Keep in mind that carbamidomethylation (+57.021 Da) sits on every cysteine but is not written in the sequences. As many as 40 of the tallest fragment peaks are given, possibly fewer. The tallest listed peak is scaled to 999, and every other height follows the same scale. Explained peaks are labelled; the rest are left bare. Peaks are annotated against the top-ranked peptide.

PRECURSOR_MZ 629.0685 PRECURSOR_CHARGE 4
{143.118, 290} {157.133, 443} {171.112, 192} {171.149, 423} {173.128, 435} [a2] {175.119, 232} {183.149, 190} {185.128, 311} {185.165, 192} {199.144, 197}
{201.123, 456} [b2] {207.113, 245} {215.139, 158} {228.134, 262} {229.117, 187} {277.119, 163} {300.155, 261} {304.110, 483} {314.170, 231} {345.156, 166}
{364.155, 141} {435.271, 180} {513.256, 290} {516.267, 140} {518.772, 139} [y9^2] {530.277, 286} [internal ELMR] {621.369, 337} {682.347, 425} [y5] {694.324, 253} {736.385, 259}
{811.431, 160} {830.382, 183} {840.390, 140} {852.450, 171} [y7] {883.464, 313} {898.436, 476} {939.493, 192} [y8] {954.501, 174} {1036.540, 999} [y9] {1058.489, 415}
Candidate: ISFELMREPCITPSGITYDRK
How sure: 90%
Lower-ranked matches: n/a
Modified residues: only the fixed ones | Molecular formula: C110H177N29O34S2 | Calculated monoisotopic mass: 2512.2454 Da | Precursor mass error: -0.2 ppm | Bonds covered: 5 of 20 | Order not shown by the fragments: I1-S2, F3-T12, G15-I16, T17-K21
Likely co-fragmented peptide: LNQQAHQLAFDSVFLR, charge 3, m/z 629.67; its peaks: 175.119 is y1, 228.134 is b2, 435.271 is y3, 621.369 is y5, 883.464 is y7, 954.501 is y8

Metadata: The sample was prepared from Bos taurus. Experimental condition: material: anterior pituitary; time: 21 weeks of age. Cleaved with trypsin. Note that the data were acquired on Q Exactive HF with HCD fragmentation.